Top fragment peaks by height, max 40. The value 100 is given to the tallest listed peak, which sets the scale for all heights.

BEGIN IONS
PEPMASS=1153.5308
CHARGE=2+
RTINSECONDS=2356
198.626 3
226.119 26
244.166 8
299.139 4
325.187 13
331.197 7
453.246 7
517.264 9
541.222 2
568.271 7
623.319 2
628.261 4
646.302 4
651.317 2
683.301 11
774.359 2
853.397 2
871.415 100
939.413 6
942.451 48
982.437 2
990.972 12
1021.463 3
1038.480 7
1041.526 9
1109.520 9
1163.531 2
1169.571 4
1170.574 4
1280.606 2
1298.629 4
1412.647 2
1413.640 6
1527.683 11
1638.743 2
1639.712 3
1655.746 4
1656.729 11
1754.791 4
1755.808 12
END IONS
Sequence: YYPQVQDDQQVAPGAEGESPK
Confidence: firm, 99%
Modifications: none; Molecular formula: C100H148N26O37; Cleavages seen: 13 of 20; Order taken from the database: Y1-Q4, D8-Q9, G14-A15, G17-E18, P20-K21
Explained peaks: 244.166 [y(2)] | 331.197 [y(3)] | 517.264 [y(5)] | 646.302 [y(6)] | 774.359 [y(8)] | 871.415 [y(9)] | 942.451 [y(10)] | 1041.526 [y(11)] | 1169.571 [y(12)] | 1412.647 [y(14)] | 1527.683 [y(15)] | 1655.746 [y(16)] | 1754.791 [y(17)] | 651.317 [b(5)] | 853.397 [y(9)-H2O] | 1280.606 [y(13)-NH3] | 1638.743 [y(16)-NH3] | 299.139 [a(2)] | 623.319 [a(5)] | 226.119 [int. PQ] | 325.187 [int. PQV] | 453.246 [int. PQVQ] | 541.222 [int. PGAEGE] | 568.271 [int. PQVQD] | 683.301 [int. PQVQDD] | 1170.574 [y(12) isotope]

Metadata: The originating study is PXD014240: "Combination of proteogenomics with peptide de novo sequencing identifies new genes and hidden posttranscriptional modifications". The sample was prepared from Sordaria macrospora. Sample conditions: strain: R19027 (wild type); genotype: wild type; genome: PRJNA391581; material: mycelium; time: 7 days; medium: BMM liquid medium; method: trypsin digestion, pH 8. Digestion was done with trypsin.